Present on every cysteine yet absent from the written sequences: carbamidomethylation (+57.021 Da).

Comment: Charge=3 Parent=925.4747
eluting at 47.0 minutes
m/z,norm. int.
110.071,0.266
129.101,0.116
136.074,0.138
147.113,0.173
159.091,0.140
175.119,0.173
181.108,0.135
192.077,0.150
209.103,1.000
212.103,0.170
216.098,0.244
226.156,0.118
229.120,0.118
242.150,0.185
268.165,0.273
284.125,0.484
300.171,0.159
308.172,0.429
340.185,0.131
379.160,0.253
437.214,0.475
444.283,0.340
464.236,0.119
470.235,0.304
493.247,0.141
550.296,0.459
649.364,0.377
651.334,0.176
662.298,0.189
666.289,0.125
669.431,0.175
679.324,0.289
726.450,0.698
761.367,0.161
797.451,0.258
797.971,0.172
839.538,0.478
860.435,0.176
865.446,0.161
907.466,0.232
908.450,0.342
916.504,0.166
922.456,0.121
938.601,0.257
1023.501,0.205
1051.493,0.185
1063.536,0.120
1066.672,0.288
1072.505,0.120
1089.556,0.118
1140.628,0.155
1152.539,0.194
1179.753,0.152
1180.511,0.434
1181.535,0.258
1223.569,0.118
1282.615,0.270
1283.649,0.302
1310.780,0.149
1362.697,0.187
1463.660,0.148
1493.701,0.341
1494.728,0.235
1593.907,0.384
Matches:
  AHVEIVTDGEEPADMIQVLGPKPSLK via the M+1 peak | 0.25
Ion assignments: 110.071 -> imm H, 129.101 -> y(1)-H2O, 147.113 -> y(1), 181.108 -> a(2), 209.103 -> b(2), 226.156 -> internal PK, 229.120 -> internal VE, 242.150 -> internal IQ, 268.165 -> internal LGP, 284.125 -> internal PAD, 308.172 -> b(3), 437.214 -> b(4), 444.283 -> y(4), 550.296 -> b(5), 649.364 -> b(6), 669.431 -> y(6), 726.450 -> y(7), 797.451 -> y(15)++, 839.538 -> y(8), 865.446 -> b(8), 922.456 -> b(9), 938.601 -> y(9), 1051.493 -> b(10), 1066.672 -> y(10), 1179.753 -> y(11), 1310.780 -> y(12), 1463.660 -> b(14), 1593.907 -> y(15)

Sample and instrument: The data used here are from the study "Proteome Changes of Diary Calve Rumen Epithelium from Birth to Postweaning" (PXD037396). Sampled organism(s): Bos taurus. Conditions of this sample: strain: Holstein; material: rumen epithelium. Protease: trypsin. Spectra from Q Exactive HF, fragmentation method HCD.